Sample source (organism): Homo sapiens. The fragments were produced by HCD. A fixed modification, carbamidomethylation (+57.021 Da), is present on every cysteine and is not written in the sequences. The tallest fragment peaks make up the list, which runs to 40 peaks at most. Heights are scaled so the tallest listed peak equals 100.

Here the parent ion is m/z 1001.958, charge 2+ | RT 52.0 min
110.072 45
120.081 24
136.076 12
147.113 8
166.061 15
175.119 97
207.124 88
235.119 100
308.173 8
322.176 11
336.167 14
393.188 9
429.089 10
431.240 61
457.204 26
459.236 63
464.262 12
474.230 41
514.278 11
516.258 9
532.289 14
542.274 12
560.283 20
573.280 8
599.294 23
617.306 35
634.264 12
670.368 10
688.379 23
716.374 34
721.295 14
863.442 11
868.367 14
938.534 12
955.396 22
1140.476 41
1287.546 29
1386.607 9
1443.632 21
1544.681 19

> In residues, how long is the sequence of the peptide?
The peptide is 18 residues long.

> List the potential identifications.
1. [Gln->pyro-Glu]-QLPHTGVFGQSFSCPSDR | confident, 99%

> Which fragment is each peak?
235.119 -> internal PH, 175.119 -> y1, 207.124 -> internal PH-CO, 459.236 -> b4, 431.240 -> a4, 110.072 -> immonium H, 1140.476 -> y10, 474.230 -> y4, 617.306 -> b6, 716.374 -> b7, 1287.546 -> y11, 457.204 -> y4-NH3, 120.081 -> immonium F, 599.294 -> b6-H2O, 688.379 -> a7, 955.396 -> y8, 1443.632 -> y13, 560.283 -> b5, 1544.681 -> y14, 532.289 -> a5, 868.367 -> y7, 336.167 -> internal PHT, 721.295 -> y6, 542.274 -> b5-H2O, 634.264 -> y5, 863.442 -> b8, 322.176 -> b3, 393.188 -> internal PHTG, 1386.607 -> y12

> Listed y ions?
y1, y4, y5, y6, y7, y8, y10, y11, y12, y13 and y14.